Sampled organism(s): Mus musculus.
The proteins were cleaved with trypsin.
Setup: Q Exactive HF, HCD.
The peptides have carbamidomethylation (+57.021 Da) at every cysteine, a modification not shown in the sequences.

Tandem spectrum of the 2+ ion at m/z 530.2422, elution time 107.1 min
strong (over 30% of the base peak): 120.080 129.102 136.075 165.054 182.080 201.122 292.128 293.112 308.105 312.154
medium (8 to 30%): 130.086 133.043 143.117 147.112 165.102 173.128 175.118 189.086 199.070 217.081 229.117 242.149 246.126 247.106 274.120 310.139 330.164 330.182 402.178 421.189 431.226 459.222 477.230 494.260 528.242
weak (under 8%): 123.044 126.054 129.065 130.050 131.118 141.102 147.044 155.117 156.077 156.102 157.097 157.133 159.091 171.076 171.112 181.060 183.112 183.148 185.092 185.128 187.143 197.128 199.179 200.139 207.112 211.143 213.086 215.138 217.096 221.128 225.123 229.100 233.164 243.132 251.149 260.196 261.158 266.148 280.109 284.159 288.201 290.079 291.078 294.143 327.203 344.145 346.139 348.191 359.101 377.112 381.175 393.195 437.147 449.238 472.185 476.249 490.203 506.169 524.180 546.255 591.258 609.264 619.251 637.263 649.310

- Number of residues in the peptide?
  It has 8 residues.

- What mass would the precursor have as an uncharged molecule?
  1058.470 Da, the result of (m/z minus 1.00728) times 2.

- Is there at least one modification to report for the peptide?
  No, none to report.

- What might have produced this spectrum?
  1) ESIFCIQY (high)

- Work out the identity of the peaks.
  120.08 imm(F)
133.04 imm(C(cam))
136.08 imm(Y)
182.08 y1
189.09 a2
199.07 b2-H2O
217.08 b2
292.13 y2-H2O
293.11 y2-NH3
310.14 y2
312.15 b3-H2O
330.16 b3
330.18 int. SIF-H2O
348.19 int. SIF
402.18 int. CIQ
421.19 int. IFC
449.24 a4
459.22 b4-H2O
477.23 b4
609.26 a5
619.25 b5-H2O
637.26 b5

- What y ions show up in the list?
  y1 and y2.

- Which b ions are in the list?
  b2, b3, b4 and b5.

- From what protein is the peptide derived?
  Myosin-2 (Myh2, G3UW82), residues 816 to 823; the same sequence is also encoded elsewhere (other genes: 5).